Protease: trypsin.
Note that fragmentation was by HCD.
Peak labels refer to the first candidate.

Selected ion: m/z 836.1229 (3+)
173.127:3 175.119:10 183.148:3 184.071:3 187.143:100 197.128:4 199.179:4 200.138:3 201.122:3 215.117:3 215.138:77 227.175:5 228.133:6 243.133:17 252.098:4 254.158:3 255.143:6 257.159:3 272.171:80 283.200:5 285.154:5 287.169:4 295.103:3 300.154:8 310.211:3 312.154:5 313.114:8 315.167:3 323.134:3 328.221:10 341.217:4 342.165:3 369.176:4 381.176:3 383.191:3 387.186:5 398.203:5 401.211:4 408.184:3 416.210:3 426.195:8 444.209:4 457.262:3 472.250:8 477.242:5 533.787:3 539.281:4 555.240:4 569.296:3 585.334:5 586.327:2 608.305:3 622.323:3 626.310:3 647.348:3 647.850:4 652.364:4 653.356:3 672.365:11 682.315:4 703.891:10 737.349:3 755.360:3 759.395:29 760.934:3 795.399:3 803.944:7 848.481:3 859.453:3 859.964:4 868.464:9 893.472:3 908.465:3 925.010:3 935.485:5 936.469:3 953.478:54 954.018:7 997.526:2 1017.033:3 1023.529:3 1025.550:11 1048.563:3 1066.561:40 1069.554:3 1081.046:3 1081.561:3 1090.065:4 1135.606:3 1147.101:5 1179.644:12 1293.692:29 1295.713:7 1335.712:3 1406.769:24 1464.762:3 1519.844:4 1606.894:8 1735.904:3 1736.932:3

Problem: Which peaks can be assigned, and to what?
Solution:
173.127  int SI-CO
175.119  y1
187.143  a2
197.128  b2-H2O
199.179  int LL-CO
200.138  int IN-CO
201.122  int SI
215.138  b2
227.175  int LL
228.133  int IN
243.133  int LE
254.158  y2-H2O
255.143  y2-NH3
272.171  y2
300.154  int LEG
310.211  b3-H2O
315.167  int GSGL
328.221  b3
341.217  int IIN
387.186  int LEGS
401.211  y3
457.262  b4
472.250  y4
477.242  y8++
533.787  y9++
585.334  y5
647.348  y11++
672.365  y6
703.891  y12++
759.395  y7
803.944  y14++
859.453  y15-H2O++
859.964  y15-NH3++
868.464  y15++
925.010  y16++
953.478  y8
1017.033  y19-NH3++
1025.550  y19++
1048.563  y9-H2O
1066.561  y9
1081.046  y20-H2O++
1081.561  y20-NH3++
1090.065  y20++
1179.644  y10
1293.692  y11
1406.769  y12
1519.844  y13
1606.894  y14
1735.904  y15

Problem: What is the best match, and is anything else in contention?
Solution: TLLEGSGLESIINIIH[+57.0215]SSLAEPR
Probability correct: 90%

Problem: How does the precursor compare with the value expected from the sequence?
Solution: Referenced to the computed m/z of 836.1219, the error is +1.2 ppm.

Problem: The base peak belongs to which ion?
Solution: The signal at m/z 187.143 corresponds to a2, namely the first 2 residues (TL), charge 1+, minus CO.